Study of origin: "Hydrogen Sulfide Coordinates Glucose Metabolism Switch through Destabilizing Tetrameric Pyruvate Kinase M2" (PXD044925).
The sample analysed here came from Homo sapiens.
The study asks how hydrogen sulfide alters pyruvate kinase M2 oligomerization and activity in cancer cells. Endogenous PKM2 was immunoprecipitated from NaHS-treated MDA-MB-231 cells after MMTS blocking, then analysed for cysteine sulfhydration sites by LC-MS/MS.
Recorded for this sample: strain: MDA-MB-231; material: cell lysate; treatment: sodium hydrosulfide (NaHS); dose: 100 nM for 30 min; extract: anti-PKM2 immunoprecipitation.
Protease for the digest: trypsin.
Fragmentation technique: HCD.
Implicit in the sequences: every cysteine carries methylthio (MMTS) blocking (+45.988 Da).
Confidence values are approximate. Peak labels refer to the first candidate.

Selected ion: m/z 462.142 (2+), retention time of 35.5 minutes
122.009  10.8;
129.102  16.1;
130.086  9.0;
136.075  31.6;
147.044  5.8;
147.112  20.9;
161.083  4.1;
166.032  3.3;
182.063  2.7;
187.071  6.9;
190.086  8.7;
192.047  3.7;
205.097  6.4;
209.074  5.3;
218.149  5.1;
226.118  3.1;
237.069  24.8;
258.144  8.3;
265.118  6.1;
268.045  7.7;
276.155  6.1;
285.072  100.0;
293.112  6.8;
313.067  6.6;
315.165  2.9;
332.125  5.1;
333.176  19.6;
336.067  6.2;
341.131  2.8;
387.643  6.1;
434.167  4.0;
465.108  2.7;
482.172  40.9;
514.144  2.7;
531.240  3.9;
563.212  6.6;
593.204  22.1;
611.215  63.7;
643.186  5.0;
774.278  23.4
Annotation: 285.072 -> a2; 611.215 -> y5; 482.172 -> y4; 136.075 -> imm(Y); 774.278 -> y6; 593.204 -> y5-H2O; 147.112 -> y1; 333.176 -> y3; 129.102 -> y1-H2O; 122.009 -> a1; 130.086 -> y1-NH3; 258.144 -> y2-H2O; 187.071 -> internal-GE; 293.112 -> internal-YE; 313.067 -> b2; 336.067 -> internal-ECG; 276.155 -> y2; 387.643 -> y6²⁺; 265.118 -> internal-YE-CO; 315.165 -> y3-H2O; 465.108 -> internal-ECGE
Proposed peptide: CYECGEK
Conf.: very strong
Theoretical neutral mass: 922.2693 Da
Bond coverage: 6 of 6
From protein: Serine/arginine-rich splicing factor 7 (SRSF7, Q16629)
Residues: 106-112
Neutral mass: 922.269 Da
Residues the ladder does not order: none